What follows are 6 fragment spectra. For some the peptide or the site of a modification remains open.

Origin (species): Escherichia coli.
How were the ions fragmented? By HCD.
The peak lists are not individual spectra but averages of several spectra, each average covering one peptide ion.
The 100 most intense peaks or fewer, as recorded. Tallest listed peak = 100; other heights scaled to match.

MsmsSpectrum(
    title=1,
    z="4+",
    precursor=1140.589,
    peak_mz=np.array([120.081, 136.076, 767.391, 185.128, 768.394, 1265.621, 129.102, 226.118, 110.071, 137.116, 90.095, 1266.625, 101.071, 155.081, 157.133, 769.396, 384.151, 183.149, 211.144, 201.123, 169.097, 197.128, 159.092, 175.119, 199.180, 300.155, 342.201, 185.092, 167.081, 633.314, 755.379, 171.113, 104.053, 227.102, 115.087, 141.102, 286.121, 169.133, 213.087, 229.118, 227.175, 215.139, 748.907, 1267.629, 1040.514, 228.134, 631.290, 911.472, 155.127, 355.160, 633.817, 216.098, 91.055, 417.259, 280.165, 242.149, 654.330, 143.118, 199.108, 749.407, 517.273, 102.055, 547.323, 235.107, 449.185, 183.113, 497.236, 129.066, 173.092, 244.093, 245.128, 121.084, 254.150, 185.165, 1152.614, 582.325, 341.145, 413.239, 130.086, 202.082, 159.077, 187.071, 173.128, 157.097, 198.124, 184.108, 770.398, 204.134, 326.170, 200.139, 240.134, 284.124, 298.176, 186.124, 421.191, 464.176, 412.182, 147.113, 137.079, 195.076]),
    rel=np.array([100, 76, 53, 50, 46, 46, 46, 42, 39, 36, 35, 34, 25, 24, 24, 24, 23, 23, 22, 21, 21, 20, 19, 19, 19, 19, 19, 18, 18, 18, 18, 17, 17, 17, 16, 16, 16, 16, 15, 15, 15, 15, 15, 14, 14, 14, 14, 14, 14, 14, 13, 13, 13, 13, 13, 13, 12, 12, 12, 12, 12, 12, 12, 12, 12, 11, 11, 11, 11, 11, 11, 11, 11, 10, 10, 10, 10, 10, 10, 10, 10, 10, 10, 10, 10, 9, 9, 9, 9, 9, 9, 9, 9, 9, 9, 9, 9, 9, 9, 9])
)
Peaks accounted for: 101.071 (imm(Q)) | 102.055 (imm(E)) | 104.053 (imm(M)) | 110.071 (imm(H)) | 120.081 (imm(F)) | 121.084 (imm(F) 13C) | 129.102 (y1-H2O) | 130.086 (y1-NH3) | 136.076 (imm(Y)) | 137.079 (imm(Y) 13C) | 147.113 (y1) | 157.133 (a2) | 185.128 (b2) | 186.124 (y2-H2O) | 204.134 (y2) | 286.121 (PGM internal) | 342.201 (DLL internal) | 355.160 (PQE internal) | 384.151 (PNGD internal) | 412.182 (PQEG internal) | 449.185 (PGMY internal) | 497.236 (PNGDL internal) | 517.273 (y5) | 633.314 (y12^2) | 633.817 (y12^2 13C) | 654.330 (y6) | 755.379 (y7) | 911.472 (y9) | 1040.514 (y10) | 1265.621 (y12) | 1266.625 (y12 13C) | 1267.629 (y12 13C2)
What it could be:
#1 AIFPNPNGDLLPGMYVTALVDEGSRQNVLLVPQEGVTHNAQGK - uncertain, 60%

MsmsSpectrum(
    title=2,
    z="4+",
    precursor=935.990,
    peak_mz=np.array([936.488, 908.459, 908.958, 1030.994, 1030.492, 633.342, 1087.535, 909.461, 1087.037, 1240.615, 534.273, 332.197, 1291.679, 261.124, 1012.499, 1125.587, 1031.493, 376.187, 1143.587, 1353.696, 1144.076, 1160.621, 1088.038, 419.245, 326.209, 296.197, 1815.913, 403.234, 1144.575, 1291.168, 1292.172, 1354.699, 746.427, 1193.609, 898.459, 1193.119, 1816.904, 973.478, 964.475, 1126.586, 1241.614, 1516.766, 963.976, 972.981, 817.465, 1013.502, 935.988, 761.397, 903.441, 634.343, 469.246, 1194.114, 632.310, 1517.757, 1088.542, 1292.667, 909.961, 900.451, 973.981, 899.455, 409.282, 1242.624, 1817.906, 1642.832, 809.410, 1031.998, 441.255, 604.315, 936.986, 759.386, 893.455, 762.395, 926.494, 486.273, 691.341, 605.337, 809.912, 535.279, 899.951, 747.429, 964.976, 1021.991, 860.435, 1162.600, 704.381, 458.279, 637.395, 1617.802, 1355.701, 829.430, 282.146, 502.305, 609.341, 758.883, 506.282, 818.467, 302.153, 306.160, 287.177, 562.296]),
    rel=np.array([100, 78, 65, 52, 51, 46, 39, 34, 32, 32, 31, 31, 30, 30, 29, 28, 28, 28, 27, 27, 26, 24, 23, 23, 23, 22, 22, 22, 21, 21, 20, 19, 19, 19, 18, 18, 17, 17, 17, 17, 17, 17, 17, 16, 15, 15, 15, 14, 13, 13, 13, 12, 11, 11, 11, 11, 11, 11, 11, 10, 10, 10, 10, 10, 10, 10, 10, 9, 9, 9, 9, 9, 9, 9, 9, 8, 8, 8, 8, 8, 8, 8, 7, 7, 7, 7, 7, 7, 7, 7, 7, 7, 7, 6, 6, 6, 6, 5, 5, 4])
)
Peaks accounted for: 296.197 (PVV internal) | 302.153 (AMV internal) | 306.160 (y2) | 332.197 (b3) | 403.234 (b4) | 409.282 (PVVL internal) | 419.245 (y3) | 506.282 (a5) | 534.273 (b5) | 535.279 (b5 13C) | 633.342 (b6) | 634.343 (b6 13C) | 637.395 (PVVLLD internal) | 691.341 (PTTYLD internal) | 746.427 (b7) | 747.429 (b7 13C) | 758.883 (y12^2) | 759.386 (y12^2 13C) | 761.397 (y6) | 762.395 (y6 13C) | 809.410 (y13^2) | 809.912 (y13^2 13C) | 817.465 (b8) | 818.467 (b8 13C) | 898.459 (y7) | 899.455 (y7 13C) | 900.451 (y7 13C2) | 908.459 (y15^2) | 908.958 (y15^2 13C) | 909.461 (y15^2 13C2) | 909.961 (y15^2 13C3) | 935.988 (prec^4) | 963.976 (y16-H2O^2) | 964.475 (y16-H2O^2 13C) | 964.976 (y16-H2O^2 13C2) | 972.981 (y16^2) | 973.478 (y16^2 13C) | 973.981 (y16^2 13C2) | 1012.499 (y8) | 1013.502 (y8 13C) | 1021.991 (y17-NH3^2) | 1030.492 (y17^2) | 1030.994 (y17^2 13C) | 1031.493 (y17^2 13C2) | 1031.998 (y17^2 13C3) | 1087.037 (y18^2) | 1087.535 (y18^2 13C) | 1088.038 (y18^2 13C2) | 1088.542 (y18^2 13C3) | 1125.587 (y9) | 1126.586 (y9 13C) | 1143.587 (y19^2) | 1144.076 (y19^2 13C) | 1144.575 (y19^2 13C2) | 1160.621 (b11) | 1193.119 (y20^2) | 1193.609 (y20^2 13C) | 1194.114 (y20^2 13C2) | 1240.615 (y10) | 1241.614 (y10 13C) | 1242.624 (y10 13C2) | 1291.168 (y22^2) | 1291.679 (y22^2 13C) | 1292.172 (y22^2 13C2) | 1292.667 (y22^2 13C3) | 1353.696 (y11) | 1354.699 (y11 13C) | 1355.701 (y11 13C2) | 1516.766 (y12) | 1517.757 (y12 13C) | 1617.802 (y13) | 1815.913 (y15) | 1816.904 (y15 13C) | 1817.906 (y15 13C2)
What it could be:
#1 AFLAMVLAQNTPVVLLDEPTTYLDINHQVDLMR - secure, 99%
Chemical formula: C168H270N42O50S2
Monoisotopic mass: 3739.9317 Da
Backbone bonds with an ion: 23 of 32
Protein match: Fe(3+) dicitrate transport ATP-binding protein FecE (fecE, P15031)

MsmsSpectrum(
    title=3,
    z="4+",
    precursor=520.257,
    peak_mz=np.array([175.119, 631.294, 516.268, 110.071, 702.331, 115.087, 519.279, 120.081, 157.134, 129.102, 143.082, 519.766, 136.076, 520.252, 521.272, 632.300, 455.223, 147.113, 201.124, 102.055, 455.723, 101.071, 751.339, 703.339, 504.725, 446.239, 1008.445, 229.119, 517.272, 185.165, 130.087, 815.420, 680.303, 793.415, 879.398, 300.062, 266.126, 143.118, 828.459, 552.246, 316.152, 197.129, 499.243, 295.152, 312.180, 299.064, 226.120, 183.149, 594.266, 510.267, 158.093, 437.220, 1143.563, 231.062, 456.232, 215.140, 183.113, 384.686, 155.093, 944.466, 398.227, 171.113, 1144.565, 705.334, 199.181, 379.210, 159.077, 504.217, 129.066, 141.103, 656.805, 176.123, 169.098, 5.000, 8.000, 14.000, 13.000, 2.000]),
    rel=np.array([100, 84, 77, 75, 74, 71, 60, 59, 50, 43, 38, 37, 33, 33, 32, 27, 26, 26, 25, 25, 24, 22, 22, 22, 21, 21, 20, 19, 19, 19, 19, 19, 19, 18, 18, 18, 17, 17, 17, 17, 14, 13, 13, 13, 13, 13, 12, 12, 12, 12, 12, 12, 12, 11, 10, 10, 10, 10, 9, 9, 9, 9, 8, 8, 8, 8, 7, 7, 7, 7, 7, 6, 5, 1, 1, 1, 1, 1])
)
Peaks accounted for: 101.071 (imm(Q)) | 102.055 (imm(E)) | 110.071 (imm(H)) | 115.087 (a2) | 120.081 (imm(F)) | 143.082 (b2) | 158.093 (y1-NH3) | 175.119 (y1) | 176.123 (y1 13C) | 201.124 (ID-CO internal) | 229.119 (ID internal) | 231.062 (DN[Deamidated] internal) | 266.126 (HQ internal) | 295.152 (y2-NH3) | 312.180 (y2) | 316.152 (y5^2) | 379.210 (IHQ internal) | 437.220 (N[Deamidated]AIH internal) | 499.243 (y4-NH3) | 516.268 (y4) | 517.272 (y4 13C) | 520.252 (prec^4) | 631.294 (y5) | 632.300 (y5 13C) | 702.331 (y6) | 703.339 (y6 13C) | 815.420 (y7) | 944.466 (y8) | 1143.563 (y10) | 1144.565 (y10 13C)
What it could be:
#1 AAIDN[Deamidated]AIHQAQELAN[Deamidated]GFHR - secure, 98%
Chemical formula: C89H136N28O30
Monoisotopic mass: 2076.9977 Da
Backbone bonds with an ion: 9 of 18
Protein match: Uncharacterized protein YggE (yggE, P0ADS6)

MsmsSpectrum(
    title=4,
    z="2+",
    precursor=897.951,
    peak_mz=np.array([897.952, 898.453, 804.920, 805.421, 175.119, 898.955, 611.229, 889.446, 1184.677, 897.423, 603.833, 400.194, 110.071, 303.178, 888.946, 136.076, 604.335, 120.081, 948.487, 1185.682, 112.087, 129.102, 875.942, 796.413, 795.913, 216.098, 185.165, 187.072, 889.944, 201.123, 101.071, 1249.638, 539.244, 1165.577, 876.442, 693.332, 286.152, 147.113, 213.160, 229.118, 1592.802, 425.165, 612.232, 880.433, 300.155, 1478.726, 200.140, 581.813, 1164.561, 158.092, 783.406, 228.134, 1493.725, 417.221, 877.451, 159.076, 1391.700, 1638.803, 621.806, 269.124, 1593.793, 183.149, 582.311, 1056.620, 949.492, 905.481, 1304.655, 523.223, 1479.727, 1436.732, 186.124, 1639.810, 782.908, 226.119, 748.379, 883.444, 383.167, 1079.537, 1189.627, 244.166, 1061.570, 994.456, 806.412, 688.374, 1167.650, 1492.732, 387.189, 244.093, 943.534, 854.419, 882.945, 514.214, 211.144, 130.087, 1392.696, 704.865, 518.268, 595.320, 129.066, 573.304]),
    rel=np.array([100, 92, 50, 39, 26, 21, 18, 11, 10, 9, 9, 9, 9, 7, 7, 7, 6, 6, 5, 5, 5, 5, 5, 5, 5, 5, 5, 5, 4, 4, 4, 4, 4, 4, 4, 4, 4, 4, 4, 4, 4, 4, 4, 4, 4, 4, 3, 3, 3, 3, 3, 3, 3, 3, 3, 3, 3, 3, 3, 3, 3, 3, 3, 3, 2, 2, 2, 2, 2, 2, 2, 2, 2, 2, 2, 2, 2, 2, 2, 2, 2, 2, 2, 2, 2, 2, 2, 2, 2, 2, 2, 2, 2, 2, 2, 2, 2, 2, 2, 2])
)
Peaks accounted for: 101.071 (imm(Q)) | 112.087 (imm(R-NH3)) | 158.092 (y1-NH3) | 159.076 (a2) | 175.119 (y1) | 187.072 (b2) | 201.123 (IS internal) | 216.098 (TN internal) | 229.118 (DI internal) | 286.152 (y2-NH3) | 300.155 (b3) | 303.178 (y2) | 387.189 (b4) | 400.194 (y3-NH3) | 417.221 (y3) | 425.165 (ISSD[Cation:Na] internal) | 518.268 (y4) | 611.229 (b6) | 612.232 (b6 13C) | 688.374 (y6) | 704.865 (y13^2) | 748.379 (y14^2) | 795.913 (y15-H2O^2) | 796.413 (y15-H2O^2 13C) | 804.920 (y15^2) | 805.421 (y15^2 13C) | 888.946 (prec-H2O^2) | 889.446 (prec-NH3^2) | 889.944 (prec-NH3^2 13C) | 897.952 (prec^2) | 898.453 (prec^2 13C) | 898.955 (prec^2 13C2) | 943.534 (y9) | 994.456 (b10) | 1056.620 (y10) | 1164.561 (b12) | 1165.577 (b12 13C) | 1167.650 (y11-NH3) | 1184.677 (y11) | 1185.682 (y11 13C) | 1304.655 (y12-NH3) | 1391.700 (y13-NH3) | 1392.696 (y13-NH3 13C) | 1478.726 (y14-NH3) | 1479.727 (y14-NH3 13C) | 1492.732 (b15) | 1493.725 (b15 13C)
What it could be:
#1 ADISSDQIAAIGITNQR with a sodium ion in place of a proton (+21.982 Da); the site is not settled - secure, 99%
Protein match: Glycerol kinase (glpK, P0A6F3)

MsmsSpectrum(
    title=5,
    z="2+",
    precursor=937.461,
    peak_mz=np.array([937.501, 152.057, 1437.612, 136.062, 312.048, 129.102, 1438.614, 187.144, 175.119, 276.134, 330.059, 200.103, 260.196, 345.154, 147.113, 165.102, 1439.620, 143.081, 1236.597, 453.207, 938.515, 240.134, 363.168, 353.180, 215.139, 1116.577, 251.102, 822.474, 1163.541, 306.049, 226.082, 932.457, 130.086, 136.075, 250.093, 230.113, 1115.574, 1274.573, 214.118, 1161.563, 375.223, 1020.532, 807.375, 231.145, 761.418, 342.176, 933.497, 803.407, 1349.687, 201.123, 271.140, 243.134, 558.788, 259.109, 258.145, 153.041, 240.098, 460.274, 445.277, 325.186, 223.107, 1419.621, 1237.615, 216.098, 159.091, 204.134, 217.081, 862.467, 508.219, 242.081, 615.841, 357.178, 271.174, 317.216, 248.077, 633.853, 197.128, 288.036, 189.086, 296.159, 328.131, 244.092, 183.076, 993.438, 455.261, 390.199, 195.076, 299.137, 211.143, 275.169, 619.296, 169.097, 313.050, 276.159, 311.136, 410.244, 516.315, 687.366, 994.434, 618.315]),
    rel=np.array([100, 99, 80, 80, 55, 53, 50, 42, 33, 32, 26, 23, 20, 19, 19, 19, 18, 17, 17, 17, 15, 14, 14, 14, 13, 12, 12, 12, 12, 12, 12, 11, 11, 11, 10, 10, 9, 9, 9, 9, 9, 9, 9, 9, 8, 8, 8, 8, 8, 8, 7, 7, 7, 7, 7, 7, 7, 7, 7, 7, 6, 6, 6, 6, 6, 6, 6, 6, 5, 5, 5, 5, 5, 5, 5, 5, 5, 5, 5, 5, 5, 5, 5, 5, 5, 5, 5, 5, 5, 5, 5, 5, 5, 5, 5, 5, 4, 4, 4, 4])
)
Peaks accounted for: 129.102 (y1-H2O) | 130.086 (y1-NH3) | 143.081 (b2) | 147.113 (y1) | 214.118 (b3) | 260.196 (y2) | 342.176 (b4) | 375.223 (y3) | 455.261 (b5) | 619.296 (y5) | 807.375 (y7) | 993.438 (y9) | 994.434 (y9 13C) | 1163.541 (y11) | 1274.573 (y12-NH3)
What it could be:
#1 AAAQLQQGLADTSDEN[Deamidated]LK - probable, 90%
Chemical formula: C77H128N22O32
Monoisotopic mass: 1872.9065 Da
Backbone bonds with an ion: 11 of 17
Protein match: Ancillary SecYEG translocon subunit (yfgM, P76576)

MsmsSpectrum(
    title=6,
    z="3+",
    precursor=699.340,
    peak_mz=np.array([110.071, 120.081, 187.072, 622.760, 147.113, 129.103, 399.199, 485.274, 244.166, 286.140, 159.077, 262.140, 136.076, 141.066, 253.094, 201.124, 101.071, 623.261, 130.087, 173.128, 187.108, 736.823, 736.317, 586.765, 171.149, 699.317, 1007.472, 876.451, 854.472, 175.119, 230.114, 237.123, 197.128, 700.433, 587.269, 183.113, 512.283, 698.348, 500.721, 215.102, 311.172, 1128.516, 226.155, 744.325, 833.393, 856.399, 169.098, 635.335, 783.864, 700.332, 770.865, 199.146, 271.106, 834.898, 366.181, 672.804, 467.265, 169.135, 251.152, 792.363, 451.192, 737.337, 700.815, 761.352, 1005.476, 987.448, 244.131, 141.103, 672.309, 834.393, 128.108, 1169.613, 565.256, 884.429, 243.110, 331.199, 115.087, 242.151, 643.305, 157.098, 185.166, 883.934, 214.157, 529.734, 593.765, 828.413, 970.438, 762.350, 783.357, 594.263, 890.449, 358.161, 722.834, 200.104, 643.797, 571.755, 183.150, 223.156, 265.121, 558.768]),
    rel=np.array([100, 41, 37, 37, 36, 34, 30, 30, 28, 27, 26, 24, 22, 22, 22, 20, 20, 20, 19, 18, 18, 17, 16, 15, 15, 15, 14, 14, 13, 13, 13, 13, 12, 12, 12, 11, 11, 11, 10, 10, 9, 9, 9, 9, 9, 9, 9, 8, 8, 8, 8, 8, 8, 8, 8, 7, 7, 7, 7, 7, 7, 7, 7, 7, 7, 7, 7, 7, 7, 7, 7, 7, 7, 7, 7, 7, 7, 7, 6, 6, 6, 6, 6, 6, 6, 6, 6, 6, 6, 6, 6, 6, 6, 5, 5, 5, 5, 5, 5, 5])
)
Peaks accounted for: 101.071 (imm(Q)) | 110.071 (imm(H)) | 129.103 (y1-H2O) | 130.087 (y1-NH3) | 136.076 (imm(Y)) | 147.113 (y1) | 159.077 (a2) | 187.072 (b2) | 200.104 (y3^2) | 244.131 (y2-H2O) | 262.140 (y2) | 286.140 (b3) | 366.181 (LHD internal) | 399.199 (y3) | 512.283 (y4) | 856.399 (y14^2) | 1005.476 (y8)
What it could be:
#1 ADVVTYNQVTDVQILHDK with a potassium ion in place of a proton (+37.956 Da) (unlocalised) - probable, 90%
Protein match: Thiosulfate-binding protein (cysP, P16700)